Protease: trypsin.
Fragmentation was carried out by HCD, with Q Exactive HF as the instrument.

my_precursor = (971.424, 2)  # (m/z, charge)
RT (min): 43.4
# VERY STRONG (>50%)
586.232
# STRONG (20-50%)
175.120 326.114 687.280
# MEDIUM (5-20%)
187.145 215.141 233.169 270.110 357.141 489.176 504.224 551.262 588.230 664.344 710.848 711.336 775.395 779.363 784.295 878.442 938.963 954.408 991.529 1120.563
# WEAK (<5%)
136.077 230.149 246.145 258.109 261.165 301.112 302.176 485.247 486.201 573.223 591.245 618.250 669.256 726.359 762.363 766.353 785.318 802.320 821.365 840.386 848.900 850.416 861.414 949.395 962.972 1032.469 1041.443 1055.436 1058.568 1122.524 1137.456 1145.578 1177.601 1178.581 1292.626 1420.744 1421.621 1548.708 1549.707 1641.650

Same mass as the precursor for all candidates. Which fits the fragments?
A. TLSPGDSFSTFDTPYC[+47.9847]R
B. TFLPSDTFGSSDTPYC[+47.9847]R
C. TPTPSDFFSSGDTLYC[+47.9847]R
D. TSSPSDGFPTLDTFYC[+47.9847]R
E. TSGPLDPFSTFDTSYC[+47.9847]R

TLSPGDSFSTFDTPYC[+47.9847]R, candidate A.

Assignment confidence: strong
What each peak is: 175.120: y1; 326.114: y2; 489.176: y3; 586.232: y4; 687.280: y5; 1137.456: y9; 215.141: b2; 302.176: b3; 784.295: y6-18; 1122.524: b11-18; 187.145: a2; 270.110: internal PGD; 357.141: internal SPGD; 591.245: internal PGDSFS; 136.077: Y immonium